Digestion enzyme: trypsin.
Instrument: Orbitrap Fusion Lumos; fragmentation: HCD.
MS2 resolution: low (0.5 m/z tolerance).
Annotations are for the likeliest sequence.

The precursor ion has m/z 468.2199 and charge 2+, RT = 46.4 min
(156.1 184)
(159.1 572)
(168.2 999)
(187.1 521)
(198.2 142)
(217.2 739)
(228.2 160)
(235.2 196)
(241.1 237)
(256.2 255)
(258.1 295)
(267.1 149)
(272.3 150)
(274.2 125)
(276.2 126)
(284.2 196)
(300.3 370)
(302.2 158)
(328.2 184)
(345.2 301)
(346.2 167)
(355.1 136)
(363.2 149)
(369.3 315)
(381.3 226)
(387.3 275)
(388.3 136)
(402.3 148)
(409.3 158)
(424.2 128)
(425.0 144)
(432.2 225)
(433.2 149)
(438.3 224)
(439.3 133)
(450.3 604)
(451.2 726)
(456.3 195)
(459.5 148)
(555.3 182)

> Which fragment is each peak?
a2 at 159.1; b2 at 187.1; y2 at 235.2; a3 at 272.3; b3 at 300.3; y3 at 363.2; b4-18 at 369.3; b4 at 387.3; b5-18 at 456.3; parent-18^2+ at 459.5; b6-18 at 555.3

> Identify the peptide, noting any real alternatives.
DALSSVQES (0.98)